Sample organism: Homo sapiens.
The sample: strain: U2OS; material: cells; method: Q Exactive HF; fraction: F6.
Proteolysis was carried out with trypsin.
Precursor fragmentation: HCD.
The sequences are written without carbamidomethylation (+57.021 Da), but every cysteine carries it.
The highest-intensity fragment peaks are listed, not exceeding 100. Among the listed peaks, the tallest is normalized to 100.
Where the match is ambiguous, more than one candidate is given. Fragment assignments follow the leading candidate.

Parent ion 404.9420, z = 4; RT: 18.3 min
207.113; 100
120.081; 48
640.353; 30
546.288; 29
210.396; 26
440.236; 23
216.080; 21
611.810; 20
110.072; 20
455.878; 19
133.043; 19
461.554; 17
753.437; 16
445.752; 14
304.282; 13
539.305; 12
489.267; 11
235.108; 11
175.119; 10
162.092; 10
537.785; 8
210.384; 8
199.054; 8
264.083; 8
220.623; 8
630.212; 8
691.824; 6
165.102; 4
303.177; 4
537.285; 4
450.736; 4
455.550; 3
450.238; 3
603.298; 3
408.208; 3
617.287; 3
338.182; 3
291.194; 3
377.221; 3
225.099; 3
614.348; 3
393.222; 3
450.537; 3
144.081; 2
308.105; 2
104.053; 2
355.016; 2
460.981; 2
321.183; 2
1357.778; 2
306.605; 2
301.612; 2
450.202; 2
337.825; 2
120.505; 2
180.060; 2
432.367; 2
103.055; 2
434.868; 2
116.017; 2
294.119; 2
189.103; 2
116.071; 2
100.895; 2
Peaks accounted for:
| m/z | ion |
|---|---|
| 175.119 | y1 |
| 303.177 | y2 |
| 440.236 | y3 |
| 220.623 | y3++ |
| 539.305 | y4 |
| 640.353 | y5 |
| 753.437 | y6 |
| 377.221 | y6++ |
| 445.752 | y7++ |
| 489.267 | y8++ |
| 546.288 | y9++ |
| 611.810 | y10++ |
| 408.208 | y10+++ |
| 691.824 | y11++ |
| 461.554 | y11+++ |
| 235.108 | b2 |
| 537.285 | y9-H2O++ |
| 603.298 | y10-NH3++ |
| 207.113 | a2 |
| 225.099 | SH internal |
| 308.105 | FC internal |
| 338.182 | SHL internal |
| 104.053 | immonium M |
| 110.072 | immonium H |
| 120.081 | immonium F |
| 133.043 | immonium C(cam) |
Top hit: SFCMNSHLTVHQR, 99%
Modified residues: only the fixed ones
Theoretical neutral mass: 1615.7348 Da
Precursor error: +2.5 ppm
Precursor neutral mass: 1615.739 Da
Order taken from the database: S1-F2